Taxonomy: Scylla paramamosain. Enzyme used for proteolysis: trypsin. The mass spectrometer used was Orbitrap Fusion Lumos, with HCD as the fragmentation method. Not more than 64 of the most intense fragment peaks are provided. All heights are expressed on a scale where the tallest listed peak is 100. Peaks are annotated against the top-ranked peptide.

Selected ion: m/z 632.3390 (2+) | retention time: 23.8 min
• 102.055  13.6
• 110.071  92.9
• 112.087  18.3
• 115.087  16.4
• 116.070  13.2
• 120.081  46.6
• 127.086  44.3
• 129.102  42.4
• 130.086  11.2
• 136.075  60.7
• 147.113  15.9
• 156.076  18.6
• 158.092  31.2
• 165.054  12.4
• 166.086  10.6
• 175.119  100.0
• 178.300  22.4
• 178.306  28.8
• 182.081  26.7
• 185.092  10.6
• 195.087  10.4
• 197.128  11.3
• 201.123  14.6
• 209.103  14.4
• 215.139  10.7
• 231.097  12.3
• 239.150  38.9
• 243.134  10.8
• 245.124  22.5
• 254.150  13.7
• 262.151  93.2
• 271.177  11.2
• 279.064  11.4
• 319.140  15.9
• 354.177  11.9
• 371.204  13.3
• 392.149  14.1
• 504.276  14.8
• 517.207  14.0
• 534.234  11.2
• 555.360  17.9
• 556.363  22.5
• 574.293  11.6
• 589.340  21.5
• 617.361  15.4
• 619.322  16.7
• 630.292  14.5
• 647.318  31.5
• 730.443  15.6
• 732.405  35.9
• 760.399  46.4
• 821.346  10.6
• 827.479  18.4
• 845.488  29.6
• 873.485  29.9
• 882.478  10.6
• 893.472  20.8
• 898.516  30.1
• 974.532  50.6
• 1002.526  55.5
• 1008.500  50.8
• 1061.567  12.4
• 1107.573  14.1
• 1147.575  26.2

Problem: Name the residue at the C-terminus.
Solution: R (arginine).

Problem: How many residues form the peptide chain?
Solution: Peptide length = 10 residues.

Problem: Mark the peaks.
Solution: 175.119 -> y1, 262.151 -> y2, 504.276 -> y4, 617.361 -> y5, 730.443 -> y6, 893.472 -> y7, 1008.500 -> y8, 371.204 -> b3, 534.234 -> b4, 647.318 -> b5, 760.399 -> b6, 873.485 -> b7, 1002.526 -> b8, 158.092 -> y1-NH3, 245.124 -> y2-NH3, 1147.575 -> y9-NH3, 574.293 -> y9-NH3++, 239.150 -> b2-NH3, 354.177 -> b3-NH3, 517.207 -> b4-NH3, 630.292 -> b5-NH3, 619.322 -> a5, 732.405 -> a6, 845.488 -> a7, 974.532 -> a8, 215.139 -> int(LE-CO), 243.134 -> int(LE), 279.064 -> int(DM(+31.99)), 392.149 -> int(DM(+31.99)L), 102.055 -> immonium E, 112.087 -> immonium R-NH3

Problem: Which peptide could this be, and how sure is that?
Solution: VRDM(+31.99)LILESR, 90%